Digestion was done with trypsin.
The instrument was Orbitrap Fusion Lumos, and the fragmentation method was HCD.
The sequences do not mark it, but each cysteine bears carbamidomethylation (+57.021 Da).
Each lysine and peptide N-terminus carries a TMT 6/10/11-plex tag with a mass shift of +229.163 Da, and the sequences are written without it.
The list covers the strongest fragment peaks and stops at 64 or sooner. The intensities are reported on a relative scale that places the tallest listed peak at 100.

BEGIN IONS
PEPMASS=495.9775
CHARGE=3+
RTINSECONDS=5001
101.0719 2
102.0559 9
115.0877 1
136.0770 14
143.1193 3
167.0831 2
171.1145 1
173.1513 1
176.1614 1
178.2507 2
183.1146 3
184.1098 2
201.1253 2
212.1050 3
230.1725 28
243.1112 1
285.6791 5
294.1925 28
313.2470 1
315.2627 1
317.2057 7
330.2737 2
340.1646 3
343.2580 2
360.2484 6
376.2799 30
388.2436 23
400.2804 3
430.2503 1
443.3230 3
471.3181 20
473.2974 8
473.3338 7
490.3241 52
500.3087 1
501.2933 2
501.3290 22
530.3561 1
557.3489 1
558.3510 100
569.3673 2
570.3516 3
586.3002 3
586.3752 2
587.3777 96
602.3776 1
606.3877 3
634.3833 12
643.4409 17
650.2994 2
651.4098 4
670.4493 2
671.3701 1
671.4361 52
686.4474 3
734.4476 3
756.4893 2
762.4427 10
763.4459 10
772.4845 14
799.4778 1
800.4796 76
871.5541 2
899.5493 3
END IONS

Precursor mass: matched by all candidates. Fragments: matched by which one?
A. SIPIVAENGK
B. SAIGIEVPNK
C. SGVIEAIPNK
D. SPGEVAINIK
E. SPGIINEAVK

(B)
The counts of b and y ions that match are 2 for A, 12 for B, 8 for C, 2 for D and 2 for E.

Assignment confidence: 99%
Peak identities:
376.2799  y(1)
490.3241  y(2)
587.3777  y(3)
294.1925  y(3)++
686.4474  y(4)
317.2057  b(1)
388.2436  b(2)
501.3290  b(3)
558.3510  b(4)
671.4361  b(5)
800.4796  b(6)
899.5493  b(7)
473.2974  y(2)-NH3
569.3673  y(3)-H2O
570.3516  y(3)-NH3
285.6791  y(3)-NH3++
360.2484  a(2)
473.3338  a(3)
530.3561  a(4)
643.4409  a(5)
772.4845  a(6)
871.5541  a(7)
143.1193  internal-IG-CO
171.1145  internal-IG
184.1098  internal-PN-CO
212.1050  internal-PN
102.0559  imm. E
230.1725  cleaved tag